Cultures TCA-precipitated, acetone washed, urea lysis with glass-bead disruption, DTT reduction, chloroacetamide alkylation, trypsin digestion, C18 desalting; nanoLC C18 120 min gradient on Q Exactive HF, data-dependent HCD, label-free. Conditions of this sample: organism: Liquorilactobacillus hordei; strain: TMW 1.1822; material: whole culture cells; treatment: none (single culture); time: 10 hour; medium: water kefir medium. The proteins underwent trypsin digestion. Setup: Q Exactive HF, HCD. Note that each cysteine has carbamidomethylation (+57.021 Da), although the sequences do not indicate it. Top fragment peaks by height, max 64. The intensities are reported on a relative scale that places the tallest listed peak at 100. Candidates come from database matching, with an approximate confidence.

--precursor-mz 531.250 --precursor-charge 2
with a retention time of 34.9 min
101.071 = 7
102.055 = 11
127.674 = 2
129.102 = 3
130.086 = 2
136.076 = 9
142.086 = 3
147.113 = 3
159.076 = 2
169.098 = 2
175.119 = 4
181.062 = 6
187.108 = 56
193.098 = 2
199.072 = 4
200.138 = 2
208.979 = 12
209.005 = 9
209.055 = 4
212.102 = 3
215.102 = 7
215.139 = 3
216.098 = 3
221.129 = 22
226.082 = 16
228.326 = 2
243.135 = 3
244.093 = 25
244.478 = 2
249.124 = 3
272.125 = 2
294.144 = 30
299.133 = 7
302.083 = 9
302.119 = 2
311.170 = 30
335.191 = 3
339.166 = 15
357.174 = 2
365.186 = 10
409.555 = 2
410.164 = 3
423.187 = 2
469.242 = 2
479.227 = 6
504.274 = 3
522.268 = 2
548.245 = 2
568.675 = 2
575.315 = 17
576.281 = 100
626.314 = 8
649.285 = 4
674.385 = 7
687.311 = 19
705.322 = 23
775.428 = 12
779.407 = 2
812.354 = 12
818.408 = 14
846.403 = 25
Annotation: 102.055 (a(1)), 129.102 (y(1)-H2O), 130.086 (y(1)-NH3), 147.113 (y(1)), 212.102 (internal PN), 215.139 (internal IE-CO), 216.098 (a(2)), 226.082 (b(2)-H2O), 243.135 (internal IE), 244.093 (b(2)), 299.133 (internal PNS), 339.166 (b(3)-H2O), 357.174 (b(3)), 365.186 (y(3)), 479.227 (y(4)), 576.281 (y(5)), 687.311 (y(6)-H2O), 705.322 (y(6)), 818.408 (y(7))
Top hit: ENIEPNSMK [confident, 99%]
Chemical formula: C43H72N12O17S
Theoretical neutral mass: 1060.4859 Da
Bond coverage: 6 of 8
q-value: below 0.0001
Protein: Ribonucleoside-diphosphate reductase (BSQ49_02845, A0A3Q8CZF3)
Position in protein: 43-51
Neutral mass: 1060.485 Da
Order not shown by the fragments: E1-N2, S7-M8